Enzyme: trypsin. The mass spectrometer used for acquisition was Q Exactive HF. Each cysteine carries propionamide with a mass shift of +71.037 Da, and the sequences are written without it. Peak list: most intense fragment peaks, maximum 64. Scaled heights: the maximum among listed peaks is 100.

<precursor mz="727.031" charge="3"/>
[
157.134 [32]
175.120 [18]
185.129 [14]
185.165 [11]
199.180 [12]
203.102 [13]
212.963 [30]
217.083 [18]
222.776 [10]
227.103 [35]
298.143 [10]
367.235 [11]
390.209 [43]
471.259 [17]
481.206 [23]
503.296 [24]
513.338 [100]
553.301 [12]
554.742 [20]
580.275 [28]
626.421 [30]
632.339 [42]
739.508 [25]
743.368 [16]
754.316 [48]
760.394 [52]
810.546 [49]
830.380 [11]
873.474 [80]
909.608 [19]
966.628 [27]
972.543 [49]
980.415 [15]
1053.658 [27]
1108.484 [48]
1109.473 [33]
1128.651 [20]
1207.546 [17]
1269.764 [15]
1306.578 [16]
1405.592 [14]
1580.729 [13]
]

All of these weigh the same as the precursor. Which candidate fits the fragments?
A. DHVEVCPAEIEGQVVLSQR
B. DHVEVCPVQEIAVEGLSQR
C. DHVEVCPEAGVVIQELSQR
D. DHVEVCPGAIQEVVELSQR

C, i.e. DHVEVCPEAGVVIQELSQR. Per candidate, the matched b and y ions number 7 for A, 8 for B, 15 for C and 7 for D.

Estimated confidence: 99%
Peak labels: 175.120 (y1), 390.209 (y3), 503.296 (y4), 632.339 (y5), 760.394 (y6), 873.474 (y7), 972.543 (y8), 1128.651 (y10), 481.206 (b4), 580.275 (b5), 754.316 (b6), 980.415 (b8), 1108.484 (b10), 554.742 (b10^2), 1207.546 (b11), 743.368 (y6-17), 830.380 (b15-17^2), 227.103 (internal-PE), 298.143 (internal-PEA), 553.301 (internal-PEAGVV)